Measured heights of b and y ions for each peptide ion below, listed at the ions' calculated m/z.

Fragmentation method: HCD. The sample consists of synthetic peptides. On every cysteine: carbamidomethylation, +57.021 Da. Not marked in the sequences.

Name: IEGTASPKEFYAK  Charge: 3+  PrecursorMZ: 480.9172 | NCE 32
147.1128 47 y1
218.1499 37 y2
243.1339 34 b2
300.1554 2 b3
381.2133 13 y3
441.7396 33 y7 2+
485.2556 27 y8 2+
520.7742 11 y9 2+
528.2817 20 y4
571.2980 17 y10 2+
599.8088 100 y11 2+
656.3250 6 b7
657.3243 15 y5
664.3301 70 y12 2+
785.4192 11 y6
882.4720 90 y7
969.5040 35 y8
1040.5411 25 y9

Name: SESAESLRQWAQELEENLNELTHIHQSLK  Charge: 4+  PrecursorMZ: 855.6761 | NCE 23
147.1128 4 y1
217.0819 69 b2
260.1969 2 y2
304.1139 17 b3
347.2289 5 y3
375.1510 8 b4
475.2875 4 y4
482.2722 3 y8 2+
494.7383 5 b9 2+
504.1936 7 b5
587.7780 13 b10 2+
591.2256 4 b6
602.3111 3 y15 3+
603.3355 3 y10 2+
612.3464 8 y5
623.2966 34 b11 2+
640.0058 3 y16 3+
660.3569 14 y11 2+
683.0200 3 y17 3+
687.3259 19 b12 2+
704.3098 3 b7
716.8990 11 y12 2+
725.4304 4 y6
725.7062 9 y18 3+
749.3853 3 y19 3+
751.8472 56 b13 2+
773.9205 24 y13 2+
808.3892 7 b14 2+
811.4117 2 y20 3+
838.4418 47 y14 2+
860.4108 11 b8
862.4894 5 y7
872.9105 8 b15 2+
902.9630 88 y15 2+
906.1316 18 y22 3+
937.4318 4 b16 2+
943.8262 17 y23 3+
959.5051 69 y16 2+
963.5370 6 y8
972.8369 40 y24 3+
982.4723 3 b25 3+
988.4694 18 b9
1015.8511 36 y25 3+
1024.0264 53 y17 2+
1039.5302 28 y26 3+
1068.5409 100 y27 3+
1088.0557 46 y18 2+
1123.5742 21 y19 2+
1174.5487 13 b10
1205.6637 3 y10
1216.6139 5 y20 2+
1245.5858 21 b11
1319.7067 5 y11
1373.6444 2 b12
1502.6870 3 b13

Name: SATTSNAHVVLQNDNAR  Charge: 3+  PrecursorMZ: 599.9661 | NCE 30
159.0764 41 b2
175.1190 7 y1
260.1241 9 b3
360.1990 14 y3
415.7094 3 y7 2+
475.2259 8 y4
583.3073 16 y10 2+
589.2689 25 y5
618.8258 4 y11 2+
633.2839 5 b7
675.8473 8 y12 2+
717.3275 31 y6
719.3633 45 y13 2+
769.8871 57 y14 2+
812.3897 11 b16 2+
820.4109 100 y15 2+
830.4115 41 y7
855.9295 4 y16 2+
929.4799 38 y8
1028.5483 16 y9
1165.6073 6 y10

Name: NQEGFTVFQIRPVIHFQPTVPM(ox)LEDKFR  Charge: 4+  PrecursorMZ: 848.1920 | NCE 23
175.1190 25 y1
243.1088 72 b2
372.1514 34 b3
450.2823 12 y3
526.2657 17 y8 2+
674.8501 9 y11 2+
812.4136 15 y13 2+
815.4410 13 b14 2+
905.1597 12 y22 3+
937.4851 8 y15 2+
938.8423 24 y23 3+
987.8651 23 y24 3+
1006.8723 61 y25 3+
1021.5340 8 b17 2+
1049.8865 100 y26 3+
1051.5240 26 y8
1164.5684 10 b10
1348.6930 15 y11
1348.7045 15 b23 2+
1417.7223 8 b12